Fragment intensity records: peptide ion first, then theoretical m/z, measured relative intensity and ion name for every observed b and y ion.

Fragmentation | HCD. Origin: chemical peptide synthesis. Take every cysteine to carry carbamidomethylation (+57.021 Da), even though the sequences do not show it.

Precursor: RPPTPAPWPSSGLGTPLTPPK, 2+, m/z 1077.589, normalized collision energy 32
147.11 4 y1
244.17 21 y2
341.22 100 y3
442.27 9 y4
452.26 2 b4
620.35 4 b6
652.40 7 y6
701.37 2 b14++
751.89 6 b15++
800.42 2 b16++
856.96 2 b17++
903.48 7 b8
907.48 3 b18++
1000.54 1 b9
1231.62 2 b12
1344.71 3 b13
1401.73 2 b14
1502.78 12 b15
1712.91 4 b17
1813.96 20 b18

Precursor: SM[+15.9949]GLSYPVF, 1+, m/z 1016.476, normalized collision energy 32
235.07 34 b2
265.15 14 y2
292.10 78 b3
362.21 100 y3
405.18 26 b4
492.21 17 b5
525.27 37 y4
655.28 12 b6

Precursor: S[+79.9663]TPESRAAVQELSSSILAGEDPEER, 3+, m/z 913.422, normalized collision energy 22
508.24 4 y9++
530.26 18 y4
618.77 8 b11++
645.28 22 y5
675.31 5 b12++
718.82 5 b13++
774.33 17 y6
805.86 5 b15++
831.35 100 y7
862.40 9 b16++
880.42 10 y16++
902.39 55 y8
918.94 36 b17++
954.46 56 b18++
979.42 6 b9
982.97 7 b19++
1015.47 48 y9
1047.49 11 b20++
1105.00 14 b21++
1128.55 7 y10
1302.62 4 y12

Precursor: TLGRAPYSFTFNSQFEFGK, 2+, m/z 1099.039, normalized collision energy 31
147.11 24 y1
204.13 57 y2
215.14 7 b2
351.20 100 y3
428.26 21 b4
480.25 30 y4
499.30 46 b5
627.31 43 y5
678.34 13 b12++
721.86 19 b13++
755.37 12 y6
759.41 25 b7
785.89 11 b14++
842.40 20 y7
846.45 14 b8
859.42 15 b15++
923.94 11 b16++
956.45 25 y8
991.97 53 y17++
993.52 48 b9
997.48 7 b17++
1048.52 6 y18++
1094.56 25 b10
1103.52 19 y9
1204.56 18 y10
1241.63 38 b11
1351.63 11 y11
1355.67 29 b12
1438.66 16 y12
1442.71 21 b13
1570.76 39 b14
1698.78 10 y14
1717.83 24 b15
1769.82 9 y15
1846.88 47 b16
1993.94 10 b17

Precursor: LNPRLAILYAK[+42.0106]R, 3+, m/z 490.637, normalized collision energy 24
175.12 2 y1
228.13 15 b2
290.17 12 y4++
325.19 4 b3
333.21 5 b6++
345.22 6 y2
346.71 7 y5++
389.75 8 b7++
416.26 27 y3
446.29 3 b8++
579.32 57 y4
621.89 100 y10++
648.40 1 b11++
665.41 16 b6
678.91 13 y11++
692.41 17 y5
778.49 36 b7
805.49 2 y6
891.58 15 b8

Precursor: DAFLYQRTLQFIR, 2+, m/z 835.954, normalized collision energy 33
175.12 26 y1
187.07 5 b2
288.20 3 y2
334.14 28 b3
435.27 5 y3
447.22 8 b4
563.33 4 y4
610.29 2 b5
612.85 2 y9++
618.82 2 b10++
669.39 2 y10++
676.41 4 y5
692.36 2 b11++
742.92 2 y11++
777.46 10 y6
778.44 100 y12++
894.45 3 b7
995.49 2 b8
1108.58 4 b9
1236.64 7 b10
1383.71 6 b11
1496.79 7 b12

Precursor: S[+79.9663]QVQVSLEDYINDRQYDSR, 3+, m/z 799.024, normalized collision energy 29
175.12 6 y1
262.15 68 y2
296.06 12 b2
395.13 12 b3
665.31 27 y10++
722.83 5 y11++
787.35 12 y12++
824.40 6 y6
843.89 17 y13++
887.41 91 y14++
936.94 62 y15++
1000.97 100 y16++
1050.50 26 y17++